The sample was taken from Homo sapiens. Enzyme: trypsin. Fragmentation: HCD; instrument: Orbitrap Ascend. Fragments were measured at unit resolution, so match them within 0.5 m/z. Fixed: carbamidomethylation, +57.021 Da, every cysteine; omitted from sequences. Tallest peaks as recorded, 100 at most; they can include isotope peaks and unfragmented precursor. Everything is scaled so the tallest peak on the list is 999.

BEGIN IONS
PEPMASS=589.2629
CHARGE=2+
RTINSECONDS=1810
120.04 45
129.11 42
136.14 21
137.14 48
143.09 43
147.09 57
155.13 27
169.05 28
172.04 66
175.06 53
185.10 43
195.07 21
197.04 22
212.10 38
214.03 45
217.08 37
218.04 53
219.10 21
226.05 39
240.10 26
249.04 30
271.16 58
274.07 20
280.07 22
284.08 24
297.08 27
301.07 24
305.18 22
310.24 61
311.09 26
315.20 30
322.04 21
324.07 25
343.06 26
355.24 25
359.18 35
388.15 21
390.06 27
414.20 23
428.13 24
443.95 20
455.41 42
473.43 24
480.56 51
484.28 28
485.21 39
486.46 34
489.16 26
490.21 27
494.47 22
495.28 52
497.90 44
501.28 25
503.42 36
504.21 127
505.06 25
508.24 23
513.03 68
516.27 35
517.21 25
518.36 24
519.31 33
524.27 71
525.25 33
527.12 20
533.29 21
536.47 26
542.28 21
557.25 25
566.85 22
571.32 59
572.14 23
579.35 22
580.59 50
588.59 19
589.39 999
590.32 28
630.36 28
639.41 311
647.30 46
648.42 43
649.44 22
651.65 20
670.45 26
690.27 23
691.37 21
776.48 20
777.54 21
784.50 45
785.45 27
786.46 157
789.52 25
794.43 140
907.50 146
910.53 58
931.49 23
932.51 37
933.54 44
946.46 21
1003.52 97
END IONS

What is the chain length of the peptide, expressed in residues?
11 residues long.

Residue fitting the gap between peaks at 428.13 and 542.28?
The spacing of 114.15 matches asparagine (N), whose residue mass is 114.04.

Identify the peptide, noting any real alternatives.
  SSGCFPNMAAK[Label:13C(6)15N(2)] (prob. 99%)

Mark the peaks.
120.04 -> immonium F | 137.14 -> y1-H2O | 147.09 -> a2 | 155.13 -> y1 | 175.06 -> b2 | 214.03 -> b3-H2O | 226.05 -> y2 | 297.08 -> y3 | 428.13 -> y4 | 542.28 -> y5 | 580.59 -> precursor-H2O²⁺ | 639.41 -> y6 | 786.46 -> y7 | 946.46 -> y8 | 1003.52 -> y9

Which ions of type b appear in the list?
b2.

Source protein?
Far upstream element-binding protein 3 (FUBP3, Q96I24), residues 457 to 467.